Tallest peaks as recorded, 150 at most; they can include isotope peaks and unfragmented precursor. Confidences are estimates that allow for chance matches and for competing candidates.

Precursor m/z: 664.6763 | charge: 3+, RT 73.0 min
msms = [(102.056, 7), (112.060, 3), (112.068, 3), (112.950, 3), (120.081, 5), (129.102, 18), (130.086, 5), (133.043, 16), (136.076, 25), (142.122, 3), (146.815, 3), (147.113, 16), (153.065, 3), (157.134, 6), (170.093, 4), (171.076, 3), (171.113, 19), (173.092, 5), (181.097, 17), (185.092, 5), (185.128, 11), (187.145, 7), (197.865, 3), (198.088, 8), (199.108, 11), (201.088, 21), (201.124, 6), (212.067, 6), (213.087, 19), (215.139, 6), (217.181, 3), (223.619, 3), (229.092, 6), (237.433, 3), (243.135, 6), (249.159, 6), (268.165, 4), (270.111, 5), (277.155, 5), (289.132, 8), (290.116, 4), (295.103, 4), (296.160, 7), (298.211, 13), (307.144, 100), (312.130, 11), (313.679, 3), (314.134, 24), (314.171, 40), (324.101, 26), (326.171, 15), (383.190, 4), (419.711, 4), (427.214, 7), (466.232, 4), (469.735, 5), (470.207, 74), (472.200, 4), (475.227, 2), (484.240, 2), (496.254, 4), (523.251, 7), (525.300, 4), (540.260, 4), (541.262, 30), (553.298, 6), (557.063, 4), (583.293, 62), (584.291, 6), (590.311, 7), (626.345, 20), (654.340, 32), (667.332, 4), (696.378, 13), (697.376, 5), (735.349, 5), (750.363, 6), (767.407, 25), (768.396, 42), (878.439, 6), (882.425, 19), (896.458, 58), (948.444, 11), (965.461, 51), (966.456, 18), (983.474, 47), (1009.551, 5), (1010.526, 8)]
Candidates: {"TPDLGGINNTIEAILYC[Carbamidomethyl]K": "99%"}
Chemical formula: C87H142N22O29S
Theoretical neutral mass: 1991.0034 Da
Mass error: +1.9 ppm
Precursor neutral mass: 1991.007 Da
Stretches of unproven order: T1-P2
Assigned peaks: y2 307.14 | y3 470.21 | y4 583.29 | y7 896.46 | b10-18 965.46 | b10 983.47 | b8 768.40 | internal-IEA 314.17 | b7 654.34 | b6 541.26 | internal-YC[Carbamidomethyl] 324.10 | Y immonium 136.08 | y6 767.41 | b3 314.13 | internal-EA 201.09 | b9 882.43 | internal-PD 213.09 | a2 171.11 | y1-18 129.10 | b10-18 iso1 966.46 | b2-18 181.10 | C(cam) immonium 133.04 | y1 147.11 | internal-PDL 326.17 | internal-AIL 298.21 | y5 696.38 | b2 199.11 | internal-AI 185.13 | y2-18 289.13 | internal-TI-28 187.15 | E immonium 102.06 | b6-18 523.25 | b4 427.21 | internal-IEA-18 296.16 | internal-NN 229.09 | internal-AI-28 157.13 | internal-IE 243.14 | internal-LY-28 249.16 | y4 iso1 584.29 | internal-PDLGGI 553.30 | internal-TI 215.14 | y7-18 878.44 | y5 iso1 697.38 | internal-PD-28 185.09 | internal-LY 277.16 | y8 1009.55 | y1-17 130.09 | internal-EA-28 173.09 | internal-PDLG 383.19 | y2-17 290.12 | b5-18 466.23 | b5 484.24

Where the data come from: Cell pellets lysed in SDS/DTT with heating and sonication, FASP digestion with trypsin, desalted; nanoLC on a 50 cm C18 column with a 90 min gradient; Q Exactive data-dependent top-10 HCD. Recorded for this sample: organism: Treponema pedis; material: cell pellet. The protease used was trypsin. Instrument: Q Exactive.